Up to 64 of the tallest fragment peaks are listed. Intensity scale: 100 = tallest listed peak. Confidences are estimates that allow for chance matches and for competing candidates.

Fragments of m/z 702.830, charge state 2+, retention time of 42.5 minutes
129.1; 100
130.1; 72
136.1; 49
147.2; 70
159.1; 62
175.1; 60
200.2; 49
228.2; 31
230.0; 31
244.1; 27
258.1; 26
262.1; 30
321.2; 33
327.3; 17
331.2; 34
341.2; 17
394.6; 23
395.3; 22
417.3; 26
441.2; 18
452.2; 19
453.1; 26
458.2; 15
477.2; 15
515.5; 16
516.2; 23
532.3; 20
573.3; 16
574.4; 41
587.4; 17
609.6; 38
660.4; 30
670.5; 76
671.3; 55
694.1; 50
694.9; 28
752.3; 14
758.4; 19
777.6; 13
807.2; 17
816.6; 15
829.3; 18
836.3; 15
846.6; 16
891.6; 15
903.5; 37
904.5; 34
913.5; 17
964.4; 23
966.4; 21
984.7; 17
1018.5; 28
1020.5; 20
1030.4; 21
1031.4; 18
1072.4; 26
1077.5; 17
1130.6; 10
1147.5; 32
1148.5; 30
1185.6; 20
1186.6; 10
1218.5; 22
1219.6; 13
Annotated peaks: 175.1 [y1]; 417.3 [y3]; 532.3 [y4]; 660.4 [y5]; 331.2 [y5^2+]; 846.6 [y6]; 903.5 [y7]; 452.2 [y7^2+]; 1018.5 [y8]; 1147.5 [y9]; 574.4 [y9^2+]; 1218.5 [y10]; 609.6 [y10^2+]; 258.1 [b2]; 230.0 [a2]; 694.1 [precursor-H2O^2+]; 1219.6 [y10 isotope]
Plausible peptides:
1) WAEDGWKDLER	99%
Intensity explained: 28%
Bonds covered: 9 of 10
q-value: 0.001

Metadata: organism=Xenopus laevis. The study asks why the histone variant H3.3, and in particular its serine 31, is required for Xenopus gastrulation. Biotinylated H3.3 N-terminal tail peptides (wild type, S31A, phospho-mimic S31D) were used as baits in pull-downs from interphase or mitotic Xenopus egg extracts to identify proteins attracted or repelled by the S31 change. Sample conditions: material: egg extract; extract: biotinylated H3.3 N-terminal tail peptide pull-down, streptavidin beads. Proteolytic enzyme: trypsin. Instrument: Orbitrap Fusion, HCD. Fragment m/z values are accurate only to about 0.5.